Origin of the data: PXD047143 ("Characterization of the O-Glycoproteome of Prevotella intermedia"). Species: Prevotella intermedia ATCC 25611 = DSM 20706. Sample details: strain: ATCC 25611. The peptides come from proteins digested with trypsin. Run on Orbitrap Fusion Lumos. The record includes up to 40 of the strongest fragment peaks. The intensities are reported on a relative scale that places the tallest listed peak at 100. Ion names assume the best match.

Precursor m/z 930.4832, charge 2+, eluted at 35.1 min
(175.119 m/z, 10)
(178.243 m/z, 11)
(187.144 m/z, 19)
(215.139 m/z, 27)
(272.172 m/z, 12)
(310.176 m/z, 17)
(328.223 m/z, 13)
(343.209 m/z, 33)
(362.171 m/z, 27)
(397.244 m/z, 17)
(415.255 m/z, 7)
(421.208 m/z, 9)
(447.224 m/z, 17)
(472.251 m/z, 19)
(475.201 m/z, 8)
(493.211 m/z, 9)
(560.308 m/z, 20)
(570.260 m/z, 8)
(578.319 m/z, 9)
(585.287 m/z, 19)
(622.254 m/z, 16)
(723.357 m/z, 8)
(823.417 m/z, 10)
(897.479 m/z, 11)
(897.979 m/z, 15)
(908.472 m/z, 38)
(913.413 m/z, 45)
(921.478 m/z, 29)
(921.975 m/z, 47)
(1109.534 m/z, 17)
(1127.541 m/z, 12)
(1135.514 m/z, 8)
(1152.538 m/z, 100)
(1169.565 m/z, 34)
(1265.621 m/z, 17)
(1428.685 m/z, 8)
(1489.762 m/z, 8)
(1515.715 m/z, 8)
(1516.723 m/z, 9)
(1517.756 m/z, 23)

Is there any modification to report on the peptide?
No, none to report.

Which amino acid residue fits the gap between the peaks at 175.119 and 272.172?
Peak-to-peak difference 97.053; matches proline (P), residue mass 97.053.

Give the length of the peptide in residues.
Its length is 16 residues.

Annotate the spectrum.
175.12 -> y1 +R, 272.17 -> y2 +P, 343.21 -> y3 +A, 472.25 -> y4 +E, 1169.57 -> y10, 585.29 -> y10²⁺, 723.36 -> y12²⁺ +YI, 823.42 -> y14²⁺ +LS, 215.14 -> b2 +TL, 328.22 -> b3 +L, 415.26 -> b4 +S, 578.32 -> b5 +Y, 1517.76 -> b13, 1152.54 -> y10-NH3, 1265.62 -> y11-NH3, 1428.69 -> y12-NH3, 1515.72 -> y13-NH3, 397.24 -> b4-H2O, 560.31 -> b5-H2O, 187.14 -> a2, 1489.76 -> a13, 921.48 -> precursor-H2O²⁺, 921.98 -> precursor-NH3²⁺, 1516.72 -> y13-NH3 M+1

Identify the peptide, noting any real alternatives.
#1 TLLSYIPSNNREEAPR 99%

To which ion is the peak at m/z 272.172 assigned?
That's y2 at m/z 272.172, in other words the last 2 residues (PR), charge 1+.